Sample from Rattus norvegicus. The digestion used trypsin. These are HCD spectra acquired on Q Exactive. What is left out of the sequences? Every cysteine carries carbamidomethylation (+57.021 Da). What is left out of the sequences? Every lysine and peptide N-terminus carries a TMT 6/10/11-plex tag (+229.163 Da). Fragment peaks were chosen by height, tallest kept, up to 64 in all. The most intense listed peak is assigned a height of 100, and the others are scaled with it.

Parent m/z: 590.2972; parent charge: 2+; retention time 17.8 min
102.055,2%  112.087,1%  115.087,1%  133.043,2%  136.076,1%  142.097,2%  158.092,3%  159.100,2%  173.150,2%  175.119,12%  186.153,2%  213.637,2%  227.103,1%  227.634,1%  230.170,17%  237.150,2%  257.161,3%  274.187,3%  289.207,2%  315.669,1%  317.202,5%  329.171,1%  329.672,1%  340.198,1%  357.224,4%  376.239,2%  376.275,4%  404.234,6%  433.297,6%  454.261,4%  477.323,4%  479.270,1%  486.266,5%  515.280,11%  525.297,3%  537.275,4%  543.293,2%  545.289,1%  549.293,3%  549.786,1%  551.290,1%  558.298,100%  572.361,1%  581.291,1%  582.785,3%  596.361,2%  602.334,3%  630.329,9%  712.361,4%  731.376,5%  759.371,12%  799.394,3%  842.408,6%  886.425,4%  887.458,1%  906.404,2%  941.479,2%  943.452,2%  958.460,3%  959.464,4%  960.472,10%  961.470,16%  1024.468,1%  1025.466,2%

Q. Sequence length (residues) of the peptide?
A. It contains 8 residues.

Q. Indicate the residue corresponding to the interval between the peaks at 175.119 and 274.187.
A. The gap amounts to 99.068; the matching residue is valine (V) at residue mass 99.068.

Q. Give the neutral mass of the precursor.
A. Applying (m/z − 1.00728) × 2 yields 1178.580 Da.

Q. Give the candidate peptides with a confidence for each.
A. SSPEEM[Oxidation]VR - 99%

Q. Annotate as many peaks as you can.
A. 102.055 = immonium E | 112.087 = immonium R-NH3 | 158.092 = y1-NH3 | 175.119 = y1 | 230.170 = intact tag | 257.161 = y2-NH3 | 274.187 = y2 | 289.207 = a1 | 317.202 = b1 | 357.224 = y3-CH4SO | 376.239 = a2 | 404.234 = b2 | 486.266 = y4-CH4SO | 558.298 = parent-CH4SO++ | 581.291 = parent-H2O++ | 602.334 = a4 | 630.329 = b4 | 712.361 = y6-CH4SO | 731.376 = a5 | 759.371 = b5 | 799.394 = y7-CH4SO | 842.408 = b6-CH4SO | 906.404 = b6 | 941.479 = b7-CH4SO

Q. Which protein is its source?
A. Caspase-8 (Casp8, Q9JHX4), residues 81 to 88.

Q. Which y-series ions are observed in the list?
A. y1 and y2.

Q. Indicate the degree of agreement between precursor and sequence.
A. Theoretical m/z 590.2975; mass error -0.5 ppm.

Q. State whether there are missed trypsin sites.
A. Missed sites: 0.